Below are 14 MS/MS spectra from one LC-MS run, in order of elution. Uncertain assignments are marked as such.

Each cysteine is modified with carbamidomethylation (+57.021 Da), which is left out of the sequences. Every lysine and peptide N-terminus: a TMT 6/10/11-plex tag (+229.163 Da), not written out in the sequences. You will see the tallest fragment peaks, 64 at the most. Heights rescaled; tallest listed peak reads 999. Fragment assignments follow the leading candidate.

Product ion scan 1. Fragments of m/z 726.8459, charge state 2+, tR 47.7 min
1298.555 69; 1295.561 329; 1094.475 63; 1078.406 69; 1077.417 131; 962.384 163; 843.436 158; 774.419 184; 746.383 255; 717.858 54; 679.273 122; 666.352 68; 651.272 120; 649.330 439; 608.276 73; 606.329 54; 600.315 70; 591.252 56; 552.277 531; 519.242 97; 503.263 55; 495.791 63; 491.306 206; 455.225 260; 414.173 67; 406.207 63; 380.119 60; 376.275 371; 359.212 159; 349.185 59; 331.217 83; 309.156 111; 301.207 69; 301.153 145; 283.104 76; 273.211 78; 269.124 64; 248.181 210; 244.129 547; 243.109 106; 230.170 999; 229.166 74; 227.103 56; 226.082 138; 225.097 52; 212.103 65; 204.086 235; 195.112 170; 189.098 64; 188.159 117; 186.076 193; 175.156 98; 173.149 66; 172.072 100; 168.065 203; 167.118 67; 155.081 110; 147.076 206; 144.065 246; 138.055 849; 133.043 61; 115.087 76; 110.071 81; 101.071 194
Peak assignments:
m/z 133.043: imm(C(cam))
m/z 230.170: cleaved tag
m/z 331.217: a1
m/z 359.212: b1
m/z 376.275: y1
m/z 491.306: y2
m/z 519.242: b2
m/z 606.329: y3
m/z 651.272: a3
m/z 679.273: b3
m/z 774.419: y5
m/z 962.384: b6
m/z 1077.417: b7
m/z 1094.475: y7
Leading candidate: ECCPADDK - firm, 99%
Precursor mass error: -1.2 ppm | Bonds covered: 6 of 7 | Source protein: Albumin (ALB, P35747) | Observed mass: 1451.677 Da

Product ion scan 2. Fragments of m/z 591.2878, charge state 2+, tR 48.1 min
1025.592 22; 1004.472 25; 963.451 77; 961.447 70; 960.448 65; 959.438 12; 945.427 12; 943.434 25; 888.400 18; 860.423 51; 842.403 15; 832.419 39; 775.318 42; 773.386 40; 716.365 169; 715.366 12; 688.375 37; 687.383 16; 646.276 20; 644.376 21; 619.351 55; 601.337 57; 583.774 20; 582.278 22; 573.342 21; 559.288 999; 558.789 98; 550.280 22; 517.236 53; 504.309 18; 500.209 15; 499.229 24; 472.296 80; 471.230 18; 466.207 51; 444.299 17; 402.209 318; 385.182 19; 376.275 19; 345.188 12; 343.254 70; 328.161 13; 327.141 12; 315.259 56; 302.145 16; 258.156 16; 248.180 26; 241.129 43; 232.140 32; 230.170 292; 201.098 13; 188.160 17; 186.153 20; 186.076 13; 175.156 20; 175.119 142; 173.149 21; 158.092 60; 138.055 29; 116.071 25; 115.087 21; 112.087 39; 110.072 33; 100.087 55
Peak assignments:
m/z 112.087: imm(R-NH3)
m/z 158.092: y1-NH3
m/z 175.119: y1
m/z 230.170: cleaved tag
m/z 258.156: y2-CH4SO
m/z 315.259: a1
m/z 343.254: b1
m/z 345.188: y3-CH4SO
m/z 402.209: y4-CH4SO
m/z 444.299: a2
m/z 466.207: y4
m/z 472.296: b2
m/z 517.236: y5-CH4SO
m/z 559.288: prec-CH4SO 2+
m/z 573.342: a3
m/z 582.278: prec-H2O 2+
m/z 601.337: b3
m/z 646.276: y6-CH4SO
m/z 688.375: a4
m/z 716.365: b4
m/z 773.386: b5
m/z 775.318: y7-CH4SO
m/z 832.419: a6
m/z 842.403: b6-H2O
m/z 860.423: b6
Leading candidate: IEEN(deam)GSM(ox)R - firm, 99%
Precursor mass error: +1.1 ppm | Bonds covered: 7 of 7 | Observed mass: 1180.561 Da

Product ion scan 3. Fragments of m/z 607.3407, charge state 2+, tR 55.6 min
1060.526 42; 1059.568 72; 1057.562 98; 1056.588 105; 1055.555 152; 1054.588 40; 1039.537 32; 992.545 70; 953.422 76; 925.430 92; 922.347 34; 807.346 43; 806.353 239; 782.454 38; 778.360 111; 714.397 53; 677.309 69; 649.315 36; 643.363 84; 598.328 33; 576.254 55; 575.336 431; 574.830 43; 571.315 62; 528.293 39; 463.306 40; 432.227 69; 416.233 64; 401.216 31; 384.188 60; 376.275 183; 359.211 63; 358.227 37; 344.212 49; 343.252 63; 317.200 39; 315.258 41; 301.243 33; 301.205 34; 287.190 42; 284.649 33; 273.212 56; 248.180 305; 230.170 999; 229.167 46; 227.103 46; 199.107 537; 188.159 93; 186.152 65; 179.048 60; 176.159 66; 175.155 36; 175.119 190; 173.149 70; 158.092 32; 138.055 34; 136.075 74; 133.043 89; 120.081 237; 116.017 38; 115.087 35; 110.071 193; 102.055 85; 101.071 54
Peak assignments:
m/z 101.071: imm(Q)
m/z 102.055: imm(E)
m/z 158.092: y1-NH3
m/z 175.119: y1
m/z 230.170: cleaved tag
m/z 315.258: a1
m/z 343.252: b1
m/z 384.188: y3-NH3
m/z 401.216: y3
m/z 571.315: y5
m/z 598.328: prec-H2O 2+
m/z 643.363: b4
m/z 714.397: b5
Leading candidate: LQGDAVPER - fair, 70%
Observed mass: 1212.667 Da

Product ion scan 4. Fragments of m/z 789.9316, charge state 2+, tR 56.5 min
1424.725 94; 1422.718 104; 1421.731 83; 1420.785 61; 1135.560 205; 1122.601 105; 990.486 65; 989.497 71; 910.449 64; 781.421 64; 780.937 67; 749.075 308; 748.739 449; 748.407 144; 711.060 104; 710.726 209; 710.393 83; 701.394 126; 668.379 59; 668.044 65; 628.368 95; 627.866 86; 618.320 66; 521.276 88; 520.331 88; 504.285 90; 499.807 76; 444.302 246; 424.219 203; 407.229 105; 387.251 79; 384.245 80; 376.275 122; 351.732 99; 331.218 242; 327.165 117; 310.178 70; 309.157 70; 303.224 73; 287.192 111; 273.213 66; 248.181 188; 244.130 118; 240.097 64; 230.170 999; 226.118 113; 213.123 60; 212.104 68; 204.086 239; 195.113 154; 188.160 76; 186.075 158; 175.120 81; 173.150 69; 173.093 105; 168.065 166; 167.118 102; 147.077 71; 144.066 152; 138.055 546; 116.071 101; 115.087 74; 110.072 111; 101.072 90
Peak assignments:
m/z 101.072: imm(Q)
m/z 230.170: cleaved tag
m/z 303.224: a1
m/z 331.218: b1
m/z 376.275: y1
m/z 444.302: b2
m/z 520.331: y3
m/z 781.421: prec-NH3 2+
m/z 910.449: y6
m/z 1135.560: y8
Leading candidate: TLPQTCEGSK - fair, 65%
Observed mass: 1577.849 Da

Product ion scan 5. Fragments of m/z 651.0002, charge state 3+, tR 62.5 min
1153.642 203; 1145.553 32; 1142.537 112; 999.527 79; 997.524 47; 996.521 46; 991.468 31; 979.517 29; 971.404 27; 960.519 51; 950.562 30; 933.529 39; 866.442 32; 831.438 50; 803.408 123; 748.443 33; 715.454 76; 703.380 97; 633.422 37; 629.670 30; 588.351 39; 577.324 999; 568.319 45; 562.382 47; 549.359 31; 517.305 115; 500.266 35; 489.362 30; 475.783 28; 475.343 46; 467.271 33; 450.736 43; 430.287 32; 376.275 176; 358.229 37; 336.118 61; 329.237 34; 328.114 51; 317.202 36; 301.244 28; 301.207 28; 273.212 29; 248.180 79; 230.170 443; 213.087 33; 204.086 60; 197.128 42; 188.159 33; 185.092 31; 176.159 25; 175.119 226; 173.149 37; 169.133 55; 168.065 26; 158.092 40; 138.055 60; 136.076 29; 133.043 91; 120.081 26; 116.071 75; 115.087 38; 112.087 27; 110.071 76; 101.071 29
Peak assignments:
m/z 101.071: imm(Q)
m/z 133.043: imm(C(cam))
m/z 230.170: cleaved tag
m/z 317.202: b1
m/z 376.275: y1
m/z 430.287: b2
m/z 475.343: y2
m/z 562.382: y3
m/z 588.351: b4
m/z 633.422: y4
m/z 703.380: b5
m/z 748.443: y5
m/z 831.438: b6
m/z 960.519: y7
m/z 991.468: b7
Leading candidate: SLSADQCPDDASVK - good, 90%
Precursor mass error: +0.9 ppm | Bonds covered: 11 of 13 | Observed mass: 1949.979 Da

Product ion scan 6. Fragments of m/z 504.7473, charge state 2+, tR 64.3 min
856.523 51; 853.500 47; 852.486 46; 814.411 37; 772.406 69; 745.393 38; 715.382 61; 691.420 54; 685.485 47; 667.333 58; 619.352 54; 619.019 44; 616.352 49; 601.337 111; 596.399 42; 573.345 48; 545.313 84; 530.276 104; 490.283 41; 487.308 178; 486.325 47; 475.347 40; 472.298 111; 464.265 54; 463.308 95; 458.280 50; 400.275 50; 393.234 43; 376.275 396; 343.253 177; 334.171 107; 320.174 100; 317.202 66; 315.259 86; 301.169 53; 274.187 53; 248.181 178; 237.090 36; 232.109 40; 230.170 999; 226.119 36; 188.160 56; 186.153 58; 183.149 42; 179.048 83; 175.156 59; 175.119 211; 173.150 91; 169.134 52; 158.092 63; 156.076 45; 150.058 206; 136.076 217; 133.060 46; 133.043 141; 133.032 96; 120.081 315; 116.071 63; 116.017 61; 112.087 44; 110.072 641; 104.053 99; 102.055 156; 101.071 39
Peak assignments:
m/z 102.055: imm(E)
m/z 104.053: imm(M)
m/z 150.058: y1
m/z 230.170: cleaved tag
m/z 237.090: y2
m/z 315.259: a1
m/z 343.253: b1
m/z 472.298: b2
m/z 573.345: a3
m/z 601.337: b3
m/z 715.382: b4
m/z 772.406: b5
Leading candidate: IEENGSM - fair, 75%
Observed mass: 1007.480 Da

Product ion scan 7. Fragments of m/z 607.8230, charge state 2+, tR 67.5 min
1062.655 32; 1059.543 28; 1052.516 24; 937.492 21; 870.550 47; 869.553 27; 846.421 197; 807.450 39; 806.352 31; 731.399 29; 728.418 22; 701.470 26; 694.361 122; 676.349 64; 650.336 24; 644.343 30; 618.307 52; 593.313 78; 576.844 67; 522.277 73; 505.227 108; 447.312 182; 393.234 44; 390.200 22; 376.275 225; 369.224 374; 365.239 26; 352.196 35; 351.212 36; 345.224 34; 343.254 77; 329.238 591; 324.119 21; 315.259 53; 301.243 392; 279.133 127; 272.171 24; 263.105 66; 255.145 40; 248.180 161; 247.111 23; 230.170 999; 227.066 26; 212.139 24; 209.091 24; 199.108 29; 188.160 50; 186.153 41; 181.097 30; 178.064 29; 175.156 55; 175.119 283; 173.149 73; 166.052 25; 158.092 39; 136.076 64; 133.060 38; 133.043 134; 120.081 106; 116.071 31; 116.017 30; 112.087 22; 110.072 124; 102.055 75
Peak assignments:
m/z 112.087: imm(R-NH3)
m/z 133.043: imm(C(cam))
m/z 158.092: y1-NH3
m/z 175.119: y1
m/z 230.170: cleaved tag
m/z 255.145: y2-NH3
m/z 272.171: y2
m/z 351.212: y3-H2O
m/z 352.196: y3-NH3
m/z 369.224: y3
m/z 390.200: b1
m/z 505.227: b2
m/z 618.307: b3
m/z 731.399: b4
m/z 846.421: b5
Leading candidate: CDLIDPPR - firm, 99%
Precursor mass error: -1.1 ppm | Bonds covered: 7 of 7 | Source protein: Mucin 5AC, oligomeric mucus/gel-forming (A0A9L0SP35) | Observed mass: 1213.631 Da

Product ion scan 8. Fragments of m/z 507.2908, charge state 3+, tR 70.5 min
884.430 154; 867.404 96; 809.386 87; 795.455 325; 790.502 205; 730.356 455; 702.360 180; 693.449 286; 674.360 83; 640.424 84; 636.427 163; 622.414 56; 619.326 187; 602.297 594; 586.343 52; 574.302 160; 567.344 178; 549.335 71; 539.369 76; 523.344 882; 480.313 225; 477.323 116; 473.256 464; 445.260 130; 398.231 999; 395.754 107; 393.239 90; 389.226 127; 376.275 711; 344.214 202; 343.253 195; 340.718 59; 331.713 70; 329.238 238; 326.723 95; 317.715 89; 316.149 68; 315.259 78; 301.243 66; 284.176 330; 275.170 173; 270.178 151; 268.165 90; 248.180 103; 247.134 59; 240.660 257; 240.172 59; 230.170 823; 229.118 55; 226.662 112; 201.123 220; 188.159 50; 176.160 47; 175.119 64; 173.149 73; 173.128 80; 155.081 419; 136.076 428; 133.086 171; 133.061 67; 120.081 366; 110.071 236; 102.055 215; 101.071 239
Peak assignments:
m/z 101.071: imm(Q)
m/z 102.055: imm(E)
m/z 120.081: imm(F)
m/z 230.170: cleaved tag
m/z 268.165: internal PGL
m/z 344.214: b1
m/z 376.275: y1
m/z 395.754: y5 2+
m/z 445.260: a2
m/z 473.256: b2
m/z 523.344: y2
m/z 574.302: a3
m/z 602.297: b3
m/z 636.427: y3
m/z 693.449: y4
m/z 702.360: a4
m/z 730.356: b4
m/z 790.502: y5
m/z 867.404: b6-NH3
m/z 884.430: b6
Leading candidate: NQ(deam)EQPGLFK - good, 95%
Precursor mass error: +3.8 ppm | Bonds covered: 8 of 8 | Source protein: VWFD domain-containing protein (A0A3Q2HF40) | Observed mass: 1518.851 Da

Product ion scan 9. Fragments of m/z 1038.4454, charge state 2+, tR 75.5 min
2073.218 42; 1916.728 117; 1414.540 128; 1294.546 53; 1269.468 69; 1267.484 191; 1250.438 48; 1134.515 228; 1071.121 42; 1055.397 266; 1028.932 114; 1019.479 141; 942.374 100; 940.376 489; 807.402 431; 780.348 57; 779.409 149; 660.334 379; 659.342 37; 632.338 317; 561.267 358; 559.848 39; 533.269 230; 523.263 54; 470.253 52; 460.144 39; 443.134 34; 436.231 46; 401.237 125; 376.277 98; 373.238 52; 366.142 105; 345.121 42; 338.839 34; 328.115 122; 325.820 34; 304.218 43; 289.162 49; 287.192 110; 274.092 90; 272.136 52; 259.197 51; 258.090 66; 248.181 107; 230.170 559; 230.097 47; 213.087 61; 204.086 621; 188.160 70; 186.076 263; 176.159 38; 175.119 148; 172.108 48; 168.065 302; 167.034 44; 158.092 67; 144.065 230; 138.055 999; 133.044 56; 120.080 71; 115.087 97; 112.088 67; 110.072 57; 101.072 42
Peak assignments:
m/z 112.088: imm(R-NH3)
m/z 120.080: imm(F)
m/z 133.044: imm(C(cam))
m/z 158.092: y1-NH3
m/z 175.119: y1
m/z 213.087: internal PD
m/z 230.097: internal CP-CO
m/z 230.170: cleaved tag
m/z 258.090: internal CP
m/z 259.197: a1
m/z 272.136: y3-NH3
m/z 287.192: b1
m/z 289.162: y3
m/z 328.115: internal PDD
m/z 345.121: internal PCS
m/z 373.238: a2
m/z 401.237: b2
m/z 436.231: y4
m/z 523.263: y5
m/z 533.269: a3
m/z 561.267: b3
m/z 632.338: a4
m/z 660.334: b4
m/z 779.409: a5
m/z 780.348: y7
m/z 807.402: b5
m/z 940.376: y8
m/z 1019.479: b7
m/z 1028.932: prec-NH3 2+
m/z 1055.397: y9
m/z 1134.515: b8
m/z 1267.484: y11
m/z 1294.546: b9
m/z 1414.540: y12
Leading candidate: GNCVFPDDCPCSFGGR isolated at M+2 - firm, 99%
Bonds covered: 12 of 15 | Source protein: VWFD domain-containing protein (F6WJD5) | Observed mass: 2074.876 Da (M+2 peak)

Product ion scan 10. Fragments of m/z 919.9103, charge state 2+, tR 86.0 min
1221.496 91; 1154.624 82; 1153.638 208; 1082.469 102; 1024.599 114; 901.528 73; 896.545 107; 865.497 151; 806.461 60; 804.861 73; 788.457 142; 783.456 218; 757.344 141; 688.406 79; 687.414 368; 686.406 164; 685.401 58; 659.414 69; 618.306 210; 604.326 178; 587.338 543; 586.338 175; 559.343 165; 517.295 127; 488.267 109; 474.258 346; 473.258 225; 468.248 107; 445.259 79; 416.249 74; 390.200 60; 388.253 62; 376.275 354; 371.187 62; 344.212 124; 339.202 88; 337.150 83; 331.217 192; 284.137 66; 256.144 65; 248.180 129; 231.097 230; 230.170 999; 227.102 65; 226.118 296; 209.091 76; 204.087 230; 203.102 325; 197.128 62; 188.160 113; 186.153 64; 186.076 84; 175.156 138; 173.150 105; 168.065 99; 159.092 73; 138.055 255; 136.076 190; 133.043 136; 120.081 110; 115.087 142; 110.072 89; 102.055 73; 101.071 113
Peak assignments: nothing assigned
Leading candidate: unassigned
Observed mass: 1837.806 Da

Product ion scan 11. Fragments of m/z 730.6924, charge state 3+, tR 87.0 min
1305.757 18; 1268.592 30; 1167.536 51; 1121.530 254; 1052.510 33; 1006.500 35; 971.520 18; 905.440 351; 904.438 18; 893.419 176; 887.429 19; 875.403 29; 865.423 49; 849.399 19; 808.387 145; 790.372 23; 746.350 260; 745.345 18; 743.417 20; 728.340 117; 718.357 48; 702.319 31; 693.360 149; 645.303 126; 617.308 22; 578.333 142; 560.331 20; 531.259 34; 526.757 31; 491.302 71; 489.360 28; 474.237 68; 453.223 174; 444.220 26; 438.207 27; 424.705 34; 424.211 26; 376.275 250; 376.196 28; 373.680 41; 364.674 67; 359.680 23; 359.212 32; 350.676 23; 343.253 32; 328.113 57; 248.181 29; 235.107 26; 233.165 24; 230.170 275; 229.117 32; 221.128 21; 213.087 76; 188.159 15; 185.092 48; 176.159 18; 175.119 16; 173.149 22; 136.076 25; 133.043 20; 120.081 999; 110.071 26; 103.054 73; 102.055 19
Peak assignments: nothing assigned
Leading candidate: no confident match
Observed mass: 2189.055 Da

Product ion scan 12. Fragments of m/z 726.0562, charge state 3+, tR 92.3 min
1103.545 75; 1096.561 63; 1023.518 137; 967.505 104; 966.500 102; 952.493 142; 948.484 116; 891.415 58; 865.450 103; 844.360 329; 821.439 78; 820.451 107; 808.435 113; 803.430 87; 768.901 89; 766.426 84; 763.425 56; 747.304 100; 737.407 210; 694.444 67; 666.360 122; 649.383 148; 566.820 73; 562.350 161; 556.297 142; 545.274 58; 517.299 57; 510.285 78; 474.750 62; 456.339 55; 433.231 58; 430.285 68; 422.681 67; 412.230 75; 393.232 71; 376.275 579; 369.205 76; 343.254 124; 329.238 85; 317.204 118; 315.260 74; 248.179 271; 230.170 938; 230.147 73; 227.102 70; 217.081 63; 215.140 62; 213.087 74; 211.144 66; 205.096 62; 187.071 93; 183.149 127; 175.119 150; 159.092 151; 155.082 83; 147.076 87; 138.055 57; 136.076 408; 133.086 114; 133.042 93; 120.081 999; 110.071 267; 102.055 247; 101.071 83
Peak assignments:
m/z 102.055: imm(E)
m/z 120.081: imm(F)
m/z 136.076: imm(Y)
m/z 159.092: imm(W)
m/z 230.170: cleaved tag
m/z 376.275: y1
m/z 393.232: b1
m/z 562.350: y2
m/z 649.383: y3
m/z 666.360: b4
m/z 737.407: b5
m/z 763.425: y4
m/z 803.430: y5-NH3
m/z 820.451: y5
m/z 948.484: b8-H2O
m/z 966.500: b8
m/z 967.505: y6
m/z 1096.561: y7
Leading candidate: YSSVATGALEFGNSWK isolated at M+1 - firm, 99%
Bonds covered: 11 of 15 | Source protein: VWFD domain-containing protein (F6WJD5) | Observed mass: 2175.147 Da (M+1 peak)

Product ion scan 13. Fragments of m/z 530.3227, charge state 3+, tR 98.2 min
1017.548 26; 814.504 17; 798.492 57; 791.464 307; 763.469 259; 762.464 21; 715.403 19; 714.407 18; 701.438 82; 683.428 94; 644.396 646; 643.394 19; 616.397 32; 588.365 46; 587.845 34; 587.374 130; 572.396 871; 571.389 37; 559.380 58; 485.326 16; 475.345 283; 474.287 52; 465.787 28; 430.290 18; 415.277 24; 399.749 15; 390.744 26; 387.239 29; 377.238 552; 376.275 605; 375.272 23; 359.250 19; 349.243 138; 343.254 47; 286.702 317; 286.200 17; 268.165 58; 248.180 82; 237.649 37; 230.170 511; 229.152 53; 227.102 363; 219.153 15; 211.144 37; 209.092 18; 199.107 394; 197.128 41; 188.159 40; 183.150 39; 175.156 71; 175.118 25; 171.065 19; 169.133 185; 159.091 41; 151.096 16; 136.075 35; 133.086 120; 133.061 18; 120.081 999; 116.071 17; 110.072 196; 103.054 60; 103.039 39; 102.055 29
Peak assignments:
m/z 102.055: imm(E)
m/z 120.081: imm(F)
m/z 169.133: internal PV-CO
m/z 183.150: internal PL-CO
m/z 197.128: internal PV
m/z 199.107: internal PE-CO
m/z 209.092: internal PE-H2O
m/z 211.144: internal PL
m/z 227.102: internal PE
m/z 230.170: cleaved tag
m/z 268.165: internal PLG
m/z 286.702: y3 2+
m/z 349.243: a1
m/z 359.250: y1-NH3
m/z 376.275: y1
m/z 377.238: b1
m/z 390.744: y5-H2O 2+
m/z 399.749: y5 2+
m/z 474.287: b2
m/z 475.345: y2
m/z 559.380: a3
m/z 572.396: y3
m/z 587.374: b3
m/z 616.397: a4
m/z 644.396: b4
m/z 683.428: y4-H2O
m/z 701.438: y4
m/z 763.469: a5
m/z 791.464: b5
m/z 798.492: y5
Leading candidate: FPLGFPEPVK - firm, 99%
Precursor mass error: +2.0 ppm | Bonds covered: 9 of 9 | Observed mass: 1587.946 Da

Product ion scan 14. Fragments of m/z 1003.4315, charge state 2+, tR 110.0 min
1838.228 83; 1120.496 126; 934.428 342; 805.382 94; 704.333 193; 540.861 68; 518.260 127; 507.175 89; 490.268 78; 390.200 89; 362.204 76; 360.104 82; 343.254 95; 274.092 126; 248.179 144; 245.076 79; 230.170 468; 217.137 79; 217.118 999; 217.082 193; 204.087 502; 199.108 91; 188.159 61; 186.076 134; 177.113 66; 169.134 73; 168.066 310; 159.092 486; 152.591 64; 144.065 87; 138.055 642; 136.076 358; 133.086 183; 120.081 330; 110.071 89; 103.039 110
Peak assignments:
m/z 120.081: imm(F)
m/z 136.076: imm(Y)
m/z 159.092: imm(W)
m/z 199.108: y2-H2O
m/z 217.082: internal DE-CO
m/z 217.118: y2
m/z 230.170: cleaved tag
m/z 245.076: internal DE
m/z 360.104: internal DED
m/z 362.204: a1
m/z 390.200: b1
m/z 490.268: a2
m/z 518.260: b2
m/z 704.333: b3
m/z 805.382: b4
m/z 934.428: b5
m/z 1120.496: b6
Leading candidate: CQWTEWFDEDYPT - firm, 99%
Precursor mass error: +4.1 ppm | Bonds covered: 7 of 12 | Source protein: VWFD domain-containing protein (A0A3Q2HF40) | Observed mass: 2004.848 Da

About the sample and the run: Biological source: Equus caballus. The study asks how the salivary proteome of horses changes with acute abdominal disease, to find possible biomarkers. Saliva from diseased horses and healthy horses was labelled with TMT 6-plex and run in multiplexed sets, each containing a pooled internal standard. Saliva collected by Salivette; acetone precipitation, DTT reduction, iodoacetamide alkylation, trypsin digestion, TMT 6-plex labelling with pooled internal standard; nano-LC (UltiMate 3000 RSLCnano) with Q Exactive Plus MS/MS. Sample details: material: saliva; mixed conditions: acute abdominal disease and healthy horses with pooled internal standard. Proteolysis: trypsin. Instrument for these spectra: Q Exactive Plus.